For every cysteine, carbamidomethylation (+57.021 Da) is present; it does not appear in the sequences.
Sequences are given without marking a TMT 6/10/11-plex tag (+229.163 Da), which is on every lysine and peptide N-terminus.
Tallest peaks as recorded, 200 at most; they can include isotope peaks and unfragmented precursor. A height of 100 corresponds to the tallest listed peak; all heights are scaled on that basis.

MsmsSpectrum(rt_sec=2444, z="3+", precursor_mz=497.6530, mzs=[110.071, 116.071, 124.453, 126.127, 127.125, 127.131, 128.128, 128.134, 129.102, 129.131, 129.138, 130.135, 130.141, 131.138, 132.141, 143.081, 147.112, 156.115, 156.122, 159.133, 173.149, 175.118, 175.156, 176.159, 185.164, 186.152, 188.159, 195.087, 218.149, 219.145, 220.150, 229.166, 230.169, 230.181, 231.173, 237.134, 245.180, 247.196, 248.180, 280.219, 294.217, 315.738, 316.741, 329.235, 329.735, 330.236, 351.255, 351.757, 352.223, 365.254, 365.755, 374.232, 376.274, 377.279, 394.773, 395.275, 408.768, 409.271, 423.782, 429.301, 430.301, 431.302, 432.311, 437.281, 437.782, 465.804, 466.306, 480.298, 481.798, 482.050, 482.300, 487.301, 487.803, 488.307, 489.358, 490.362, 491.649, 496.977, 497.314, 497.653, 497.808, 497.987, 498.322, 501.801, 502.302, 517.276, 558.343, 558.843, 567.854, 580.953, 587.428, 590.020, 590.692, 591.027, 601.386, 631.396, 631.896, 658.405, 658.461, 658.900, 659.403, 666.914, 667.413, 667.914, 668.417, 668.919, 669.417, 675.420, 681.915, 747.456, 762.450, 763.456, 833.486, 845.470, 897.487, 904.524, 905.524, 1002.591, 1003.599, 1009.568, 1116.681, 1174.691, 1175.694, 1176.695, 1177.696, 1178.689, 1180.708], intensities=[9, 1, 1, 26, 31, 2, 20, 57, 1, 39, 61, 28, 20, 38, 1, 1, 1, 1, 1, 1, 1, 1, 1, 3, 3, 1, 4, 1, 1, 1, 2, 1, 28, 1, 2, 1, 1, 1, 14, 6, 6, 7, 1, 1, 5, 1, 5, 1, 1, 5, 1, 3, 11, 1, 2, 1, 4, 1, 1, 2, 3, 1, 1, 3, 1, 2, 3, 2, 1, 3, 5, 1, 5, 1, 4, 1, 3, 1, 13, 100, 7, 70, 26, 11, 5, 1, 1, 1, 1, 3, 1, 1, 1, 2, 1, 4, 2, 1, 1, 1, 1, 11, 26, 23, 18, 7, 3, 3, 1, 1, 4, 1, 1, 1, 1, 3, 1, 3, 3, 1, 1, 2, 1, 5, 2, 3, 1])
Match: KAASGEIK
Confidence: firm, 99%
Modified residues: only the fixed ones
Chemical formula: C58[13C]12H122N13[15N]3O18
Monoisotopic mass: 1489.9437 Da
Bond coverage: 7 of 7
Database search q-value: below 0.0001
Measured neutral mass: 1489.937 Da
Stretches of unproven order: none
Assigned peaks:
* 126.127 = tag reporter
* 127.125 = tag reporter
* 127.131 = tag reporter
* 128.128 = tag reporter
* 128.134 = tag reporter
* 129.131 = tag reporter
* 129.138 = tag reporter
* 130.135 = tag reporter
* 130.141 = tag reporter
* 131.138 = tag reporter
* 132.141 = tag reporter M+1
* 230.169 = intact tag
* 231.173 = intact tag M+1
* 245.180 = y2^2
* 294.217 = b1^2
* 329.735 = b2^2
* 330.236 = b2^2 M+1
* 365.254 = b3^2
* 365.755 = b3^2 M+1
* 376.274 = y1
* 377.279 = y1 M+1
* 408.768 = b4^2
* 409.271 = b4^2 M+1
* 437.281 = b5^2
* 437.782 = b5^2 M+1
* 489.358 = y2
* 490.362 = y2 M+1
* 491.649 = prec-H2O^3
* 497.653 = prec^3
* 497.987 = prec^3 M+1
* 498.322 = prec^3 M+2
* 501.801 = b6^2
* 502.302 = b6^2 M+1
* 558.343 = b7^2
* 558.843 = b7^2 M+1
* 587.428 = b1
* 658.461 = b2
* 675.420 = y4
* 762.450 = y5
* 763.456 = y5 M+1
* 833.486 = y6
* 904.524 = y7
* 905.524 = y7 M+1
* 1002.591 = b6
* 1003.599 = b6 M+1

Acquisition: Organism of origin: Mus musculus. Protease used: trypsin. Spectra were acquired by HCD fragmentation; the instrument was Q Exactive Plus.